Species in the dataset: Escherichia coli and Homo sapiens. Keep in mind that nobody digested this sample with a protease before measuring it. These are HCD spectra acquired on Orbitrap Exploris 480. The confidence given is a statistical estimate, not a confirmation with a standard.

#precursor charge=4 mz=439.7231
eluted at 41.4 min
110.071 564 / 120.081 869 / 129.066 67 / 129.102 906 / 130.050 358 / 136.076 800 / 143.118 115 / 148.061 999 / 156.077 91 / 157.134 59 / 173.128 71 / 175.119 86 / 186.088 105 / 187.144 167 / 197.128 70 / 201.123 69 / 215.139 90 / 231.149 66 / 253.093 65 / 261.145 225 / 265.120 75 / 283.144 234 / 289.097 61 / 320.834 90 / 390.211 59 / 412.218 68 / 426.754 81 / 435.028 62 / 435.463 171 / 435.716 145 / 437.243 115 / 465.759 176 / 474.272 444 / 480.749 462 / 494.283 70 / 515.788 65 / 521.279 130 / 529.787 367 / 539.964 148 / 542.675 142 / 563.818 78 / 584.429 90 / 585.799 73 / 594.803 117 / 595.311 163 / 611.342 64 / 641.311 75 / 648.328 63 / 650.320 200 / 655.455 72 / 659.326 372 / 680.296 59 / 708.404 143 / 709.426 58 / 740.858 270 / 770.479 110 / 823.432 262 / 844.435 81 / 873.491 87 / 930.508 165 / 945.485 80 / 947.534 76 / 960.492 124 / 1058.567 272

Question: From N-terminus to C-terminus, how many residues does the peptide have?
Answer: It contains 13 residues.

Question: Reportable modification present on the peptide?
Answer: No modification to report.

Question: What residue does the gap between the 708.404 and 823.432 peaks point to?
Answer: The two peaks differ by 115.028; this matches aspartate (D), residue mass 115.027.

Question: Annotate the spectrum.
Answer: y5 (708.404), y6 +D (823.432), y6++ (412.218), y7 +H (960.492), y7++ (480.749), y7+++ (320.834), y9++ +EV (594.803), y10++ +E (659.326), y11++ +Y (740.858), y8-H2O++ (521.279), y9-H2O++ (585.799), y10-H2O++ (650.320), b5-NH3 (680.296), parent-NH3++++ (435.463), int HD (253.093), H immonium (110.071), F immonium (120.081), Y immonium (136.076), parent-NH3++++ isotope (435.716)

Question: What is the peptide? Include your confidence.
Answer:
* KFYEEVHDLERKY (confident, 99%)
Probably co-isolated: KKITIADCGQLE, charge 3, m/z 440.24; its peaks: y1 (148.061), y2 (261.145), b7 (770.479), b8 (873.491), b9 (930.508), b10 (1058.567)